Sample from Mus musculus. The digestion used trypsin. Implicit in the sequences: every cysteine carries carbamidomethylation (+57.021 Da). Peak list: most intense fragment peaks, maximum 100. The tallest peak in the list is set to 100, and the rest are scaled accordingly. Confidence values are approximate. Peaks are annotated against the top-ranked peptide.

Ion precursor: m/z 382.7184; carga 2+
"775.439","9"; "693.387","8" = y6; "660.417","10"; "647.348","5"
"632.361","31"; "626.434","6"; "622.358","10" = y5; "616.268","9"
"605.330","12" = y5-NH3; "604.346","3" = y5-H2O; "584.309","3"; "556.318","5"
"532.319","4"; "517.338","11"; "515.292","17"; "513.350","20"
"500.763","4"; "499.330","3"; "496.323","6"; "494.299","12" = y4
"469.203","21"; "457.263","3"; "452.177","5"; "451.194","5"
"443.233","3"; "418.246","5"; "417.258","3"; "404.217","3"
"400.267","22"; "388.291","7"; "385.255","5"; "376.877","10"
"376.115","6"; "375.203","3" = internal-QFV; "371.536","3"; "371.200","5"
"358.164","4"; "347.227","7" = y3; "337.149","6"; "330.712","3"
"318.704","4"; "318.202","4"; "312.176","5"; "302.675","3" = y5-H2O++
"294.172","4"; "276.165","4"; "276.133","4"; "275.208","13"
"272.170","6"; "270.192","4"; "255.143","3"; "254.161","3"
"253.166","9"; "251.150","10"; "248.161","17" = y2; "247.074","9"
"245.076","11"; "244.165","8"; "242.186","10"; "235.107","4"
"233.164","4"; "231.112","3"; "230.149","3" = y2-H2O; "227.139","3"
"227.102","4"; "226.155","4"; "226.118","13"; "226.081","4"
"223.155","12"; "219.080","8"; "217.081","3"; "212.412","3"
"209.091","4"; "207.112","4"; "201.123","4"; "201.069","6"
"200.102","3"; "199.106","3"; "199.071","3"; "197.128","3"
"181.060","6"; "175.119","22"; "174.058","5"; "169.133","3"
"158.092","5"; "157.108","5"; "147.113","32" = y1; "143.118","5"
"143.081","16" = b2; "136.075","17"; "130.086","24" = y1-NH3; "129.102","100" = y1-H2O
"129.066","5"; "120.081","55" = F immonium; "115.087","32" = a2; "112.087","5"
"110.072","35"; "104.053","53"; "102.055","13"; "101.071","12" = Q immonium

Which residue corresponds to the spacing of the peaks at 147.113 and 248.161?
The residue mass of threonine (T) is 101.048, which matches the gap of 101.048.

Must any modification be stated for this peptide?
No, there is none to report.

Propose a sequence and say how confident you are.
AAQFVTK (firm, 99%)

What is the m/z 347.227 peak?
The ion y3 gives the peak at m/z 347.227; it corresponds to the last 3 residues (VTK), charge 1+.

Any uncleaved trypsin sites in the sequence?
No missed cleavages.